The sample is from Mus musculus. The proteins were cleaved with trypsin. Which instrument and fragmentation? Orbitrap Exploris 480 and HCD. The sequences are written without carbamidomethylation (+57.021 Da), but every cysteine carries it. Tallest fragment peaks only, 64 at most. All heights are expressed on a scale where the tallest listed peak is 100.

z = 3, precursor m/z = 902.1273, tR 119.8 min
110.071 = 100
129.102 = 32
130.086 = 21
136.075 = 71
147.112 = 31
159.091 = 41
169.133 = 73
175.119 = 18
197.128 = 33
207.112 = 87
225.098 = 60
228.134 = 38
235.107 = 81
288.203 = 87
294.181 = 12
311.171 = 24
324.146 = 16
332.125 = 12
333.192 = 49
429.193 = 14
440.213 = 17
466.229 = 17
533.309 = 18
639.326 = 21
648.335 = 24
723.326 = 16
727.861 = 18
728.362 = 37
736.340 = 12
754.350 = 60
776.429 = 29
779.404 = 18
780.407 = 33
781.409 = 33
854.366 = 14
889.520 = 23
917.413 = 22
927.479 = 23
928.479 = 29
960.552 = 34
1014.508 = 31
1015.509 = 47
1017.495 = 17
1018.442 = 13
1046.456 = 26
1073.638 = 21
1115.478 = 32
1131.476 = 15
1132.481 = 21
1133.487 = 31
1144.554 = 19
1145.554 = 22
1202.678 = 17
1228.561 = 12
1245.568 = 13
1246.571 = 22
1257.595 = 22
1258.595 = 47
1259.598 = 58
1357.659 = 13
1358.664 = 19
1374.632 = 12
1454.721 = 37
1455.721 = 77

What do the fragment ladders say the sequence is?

The precursor at m/z 902.1273 with charge 3+ has a neutral mass of 2703.360 Da.

From the C-terminus, the y series, with water plus one proton (19.018) as its origin:
y1 147.112: +128.094 = K
y2 333.192: +186.080 = W
y4 533.309: +200.117 = a mass that would fit L/I + S, or T + V
y5 648.335: +115.026 = D
y6 776.429: +128.094 = K
y7 889.520: +113.091 = L/I
y8 960.552: +71.032 = A
y9 1073.638: +113.086 = L/I
y10 1202.678: +129.040 = E
From the final y ion to the whole peptide (MH+): 1501.69 = a gap that this step does not resolve

b series read N-terminus first; origin at a proton (1.007):
b2 225.098: +224.091 = a mass that would fit H + S
b4 429.193: +204.095 = a mass that would fit F + G
b6 639.326: +210.133 = a mass that would fit L/I + P
b7 754.350: +115.024 = D
b8 917.413: +163.063 = Y
b9 1046.456: +129.043 = E
b10 1133.487: +87.031 = S
b11 1246.571: +113.084 = L/I
b12 1374.632: +128.061 = Q

The complement of y 1202.678 lies 128.06 from b 1374.632: Q

These steps get as far as <224.091><204.095><210.133>DYESLQQELALKD<200.117>WK, leaving the gaps open. I and L are not distinguished.

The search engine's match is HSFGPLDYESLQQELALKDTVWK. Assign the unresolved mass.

224.091 Da is HS, whose residues add up to 224.091.
204.095 Da is FG, whose residues add up to 204.090.
210.133 Da is PL, whose residues add up to 210.137.
200.117 Da is TV, whose residues add up to 200.116.
Whole peptide: calculated 2703.354 Da, measured 2703.360.

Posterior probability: 0.99
What each peak is: 110.071 (H immonium); 129.102 (y1-H2O); 130.086 (y1-NH3); 136.075 (Y immonium); 147.112 (y1); 159.091 (W immonium); 225.098 (b2); 333.192 (y2); 429.193 (b4); 533.309 (y4); 639.326 (b6); 648.335 (y5); 736.340 (b7-H2O); 754.350 (b7); 776.429 (y6); 889.520 (y7); 917.413 (b8); 960.552 (y8); 1046.456 (b9); 1073.638 (y9); 1115.478 (b10-H2O); 1133.487 (b10); 1202.678 (y10); 1228.561 (b11-H2O); 1246.571 (b11); 1374.632 (b12)
Likely interfering peptide: LNMEAINYMAADGDFK (2+, m/z 901.90): 228.134 (b2); 294.181 (y2); 466.229 (y4); 723.326 (y7); 854.366 (y8); 1131.476 (y10)